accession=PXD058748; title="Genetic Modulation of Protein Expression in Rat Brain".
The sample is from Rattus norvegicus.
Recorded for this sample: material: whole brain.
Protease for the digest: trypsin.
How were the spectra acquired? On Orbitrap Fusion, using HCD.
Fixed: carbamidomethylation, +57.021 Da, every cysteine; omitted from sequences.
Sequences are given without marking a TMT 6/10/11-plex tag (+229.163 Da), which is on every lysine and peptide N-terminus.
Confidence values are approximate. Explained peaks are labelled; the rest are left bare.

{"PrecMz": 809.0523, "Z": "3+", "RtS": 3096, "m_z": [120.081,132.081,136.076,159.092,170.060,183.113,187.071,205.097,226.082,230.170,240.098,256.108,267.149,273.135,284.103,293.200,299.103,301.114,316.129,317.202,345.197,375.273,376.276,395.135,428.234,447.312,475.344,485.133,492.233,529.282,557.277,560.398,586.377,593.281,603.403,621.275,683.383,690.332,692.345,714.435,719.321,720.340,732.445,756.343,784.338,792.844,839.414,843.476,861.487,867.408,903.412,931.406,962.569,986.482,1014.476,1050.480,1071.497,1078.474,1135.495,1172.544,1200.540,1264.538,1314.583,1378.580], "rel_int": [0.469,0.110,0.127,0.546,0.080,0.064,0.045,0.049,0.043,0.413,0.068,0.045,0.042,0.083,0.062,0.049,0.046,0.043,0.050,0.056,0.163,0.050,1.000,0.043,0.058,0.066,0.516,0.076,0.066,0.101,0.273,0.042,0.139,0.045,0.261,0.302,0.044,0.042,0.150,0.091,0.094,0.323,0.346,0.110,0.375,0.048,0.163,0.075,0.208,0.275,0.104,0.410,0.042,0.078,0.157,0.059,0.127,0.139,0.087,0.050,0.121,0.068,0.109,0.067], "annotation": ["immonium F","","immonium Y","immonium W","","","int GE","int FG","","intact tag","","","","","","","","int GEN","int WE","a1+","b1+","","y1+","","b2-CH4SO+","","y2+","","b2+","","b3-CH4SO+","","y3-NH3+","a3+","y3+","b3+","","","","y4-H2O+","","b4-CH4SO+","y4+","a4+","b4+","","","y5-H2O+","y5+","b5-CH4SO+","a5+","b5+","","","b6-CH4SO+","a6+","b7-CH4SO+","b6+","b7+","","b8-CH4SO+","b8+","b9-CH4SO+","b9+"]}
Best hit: DM[Oxidation]EYFFGENWEEQVK
Confidence: almost certain
Mods: oxidation on M2 | Elemental formula: C105[13C]8H159N21[15N]2O34S | Calculated monoisotopic mass: 2424.1350 Da | Precursor error: +0.0 ppm | Backbone bonds with an ion: 14 of 14 | From protein: Heme oxygenase 2 (Hmox2, P23711) | Protein's organism: Rattus norvegicus | Neutral mass: 2424.135 Da | Stretches of unproven order: none